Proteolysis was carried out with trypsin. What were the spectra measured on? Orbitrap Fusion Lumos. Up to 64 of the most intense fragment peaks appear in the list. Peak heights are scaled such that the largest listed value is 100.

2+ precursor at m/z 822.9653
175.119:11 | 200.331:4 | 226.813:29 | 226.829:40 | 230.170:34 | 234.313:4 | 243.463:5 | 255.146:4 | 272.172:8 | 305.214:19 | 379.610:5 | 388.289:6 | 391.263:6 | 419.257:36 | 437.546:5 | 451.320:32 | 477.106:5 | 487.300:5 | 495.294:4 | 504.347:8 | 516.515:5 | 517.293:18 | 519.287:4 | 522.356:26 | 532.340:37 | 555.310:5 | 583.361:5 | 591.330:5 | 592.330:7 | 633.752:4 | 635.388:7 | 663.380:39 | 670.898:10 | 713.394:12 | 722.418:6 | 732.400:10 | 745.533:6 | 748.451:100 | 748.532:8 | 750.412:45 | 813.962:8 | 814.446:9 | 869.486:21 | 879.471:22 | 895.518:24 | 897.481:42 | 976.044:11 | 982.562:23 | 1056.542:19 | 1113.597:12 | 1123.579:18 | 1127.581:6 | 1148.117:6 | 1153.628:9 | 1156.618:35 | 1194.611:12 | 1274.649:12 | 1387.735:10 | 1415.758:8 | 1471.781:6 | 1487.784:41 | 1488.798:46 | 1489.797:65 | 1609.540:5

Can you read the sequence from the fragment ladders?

Given a precursor m/z of 822.9653 and a charge of 2+, the neutral mass equals 1643.916 Da.

Series: y; read from: C-terminus; start: water plus a proton (19.018):
y1 451.320: +432.302 = K(+304.21)
y2 522.356: +71.036 = A
y4 748.451: +226.095 = maybe E + P; order not shown
y5 895.518: +147.067 = F
y7 1113.597: +218.079 = maybe A + M(+15.99), or M + S; order not shown
The gap from the last y ion to the whole peptide (MH+) is 531.33, which corresponds to maybe A + R, or L/I + N, or Q + V, after taking off the terminal +304.21; order not shown

b fragments, read from the N-terminus, starting with one proton (1.007):
b1 419.257: +418.250 = N with the terminal +304.21
b2 532.340: +113.083 = L/I
b3 663.380: +131.040 = M
b4 750.412: +87.032 = S
b5 897.481: +147.069 = F
b7 1123.579: +226.098 = maybe E + P; order not shown
b8 1194.611: +71.032 = A
From: last b ion; to: whole peptide (MH+ - H2O); difference: 432.30 = K(+304.21)

The steps fix (+304.21)-NLMSF(226.098 Da)AK(+304.21), where a mass stands for residues that they leave open. Mass does not tell L from I, so L stands for either.

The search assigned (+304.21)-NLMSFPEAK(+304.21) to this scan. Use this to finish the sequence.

226.098 = PE (calculated 226.095)
The peptide's calculated mass is 1643.920 Da.

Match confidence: 99%
Peak labels: y4 (748.451); b4 (750.412); b5 (897.481); b3 (663.380); b2 (532.340); b1 (419.257); y1 (451.320); y2 (522.356); y5 (895.518); b5-H2O (879.471); a5 (869.486); cleaved tag (305.214); b7 (1123.579); b8 (1194.611); y7 (1113.597); b4-H2O (732.400); precursor-NH3++ (814.446); precursor-H2O++ (813.962); a2 (504.347); a3 (635.388); a1 (391.263); a4 (722.418)
Probable second peptide in the scan: (+304.21)-PDMK(+304.21)LFAGNATPELAQR (3+), giving y1 (175.119); y4 (487.300); b2 (517.293); y6 (713.394); y10 (1056.542); y11 (1127.581); y12 (1274.649); y13 (1387.735)